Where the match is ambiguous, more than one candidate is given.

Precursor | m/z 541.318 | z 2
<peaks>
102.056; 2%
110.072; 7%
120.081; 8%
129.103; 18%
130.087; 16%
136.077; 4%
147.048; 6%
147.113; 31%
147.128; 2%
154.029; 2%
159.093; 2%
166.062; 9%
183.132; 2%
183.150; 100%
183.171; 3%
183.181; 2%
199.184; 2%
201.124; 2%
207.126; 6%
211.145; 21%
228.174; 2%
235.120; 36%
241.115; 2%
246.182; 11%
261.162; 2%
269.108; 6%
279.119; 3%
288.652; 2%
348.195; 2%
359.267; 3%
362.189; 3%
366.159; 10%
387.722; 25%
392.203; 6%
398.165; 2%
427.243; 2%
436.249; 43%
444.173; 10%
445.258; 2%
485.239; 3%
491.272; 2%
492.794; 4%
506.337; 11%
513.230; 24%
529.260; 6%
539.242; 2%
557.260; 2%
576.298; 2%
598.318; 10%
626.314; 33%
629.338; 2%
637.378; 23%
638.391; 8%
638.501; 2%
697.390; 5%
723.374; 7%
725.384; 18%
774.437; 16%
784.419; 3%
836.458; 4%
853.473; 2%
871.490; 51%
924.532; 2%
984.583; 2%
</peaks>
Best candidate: PLPHMFIVK
Reliability: 99%
PTMs: none; Chemical formula: C53H84N12O10S; Calculated mass: 1080.6154 Da; Matched intensity: 86%; Bond coverage: 8 of 8; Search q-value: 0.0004; Source protein: Succinate dehydrogenase [ubiquinone] iron-sulfur subunit, mitochondrial (SDH2, P21801); Residues: 123-131; Organism: Saccharomyces cerevisiae; Precursor neutral mass: 1080.621 Da; Specificity: one end was not made by the enzyme
Fragment ions:
<peaks>
102.056; 2% <unassigned>
110.072; 7% <imm(H)>
120.081; 8% <imm(F)>
129.103; 18% <y(1)-H2O>
130.087; 16% <y(1)-NH3>
136.077; 4% <unassigned>
147.048; 6% <unassigned>
147.113; 31% <y(1)>
147.128; 2% <unassigned>
154.029; 2% <unassigned>
159.093; 2% <unassigned>
166.062; 9% <unassigned>
183.132; 2% <unassigned>
183.150; 100% <a(2)>
183.171; 3% <unassigned>
183.181; 2% <unassigned>
199.184; 2% <unassigned>
201.124; 2% <unassigned>
207.126; 6% <int PH-CO>
211.145; 21% <b(2)>
228.174; 2% <y(2)-H2O>
235.120; 36% <int PH>
241.115; 2% <int HM-CO>
246.182; 11% <y(2)>
261.162; 2% <int FI>
269.108; 6% <int HM>
279.119; 3% <int MF>
288.652; 2% <b(5) 2+>
348.195; 2% <unassigned>
359.267; 3% <y(3)>
362.189; 3% <b(6) 2+>
366.159; 10% <int PHM>
387.722; 25% <y(6) 2+>
392.203; 6% <int MFI>
398.165; 2% <unassigned>
427.243; 2% <b(4)-H2O>
436.249; 43% <y(7) 2+>
444.173; 10% <unassigned>
445.258; 2% <b(4)>
485.239; 3% <unassigned>
491.272; 2% <int MFIV>
492.794; 4% <y(8) 2+>
506.337; 11% <y(4)>
513.230; 24% <int PHMF>
529.260; 6% <int HMFI>
539.242; 2% <unassigned>
557.260; 2% <unassigned>
576.298; 2% <b(5)>
598.318; 10% <unassigned>
626.314; 33% <int PHMFI>
629.338; 2% <unassigned>
637.378; 23% <y(5)>
638.391; 8% <unassigned>
638.501; 2% <unassigned>
697.390; 5% <unassigned>
723.374; 7% <b(6)>
725.384; 18% <int PHMFIV>
774.437; 16% <y(6)>
784.419; 3% <unassigned>
836.458; 4% <b(7)>
853.473; 2% <unassigned>
871.490; 51% <y(7)>
924.532; 2% <unassigned>
984.583; 2% <y(8)>
</peaks>

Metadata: Sample origin: Saccharomyces cerevisiae. Sample details: material: mitochondria; genotype: wild type; method: Orbitrap Exploris 480, DDA positive mode. Protease used: trypsin. The data were collected using HCD fragmentation.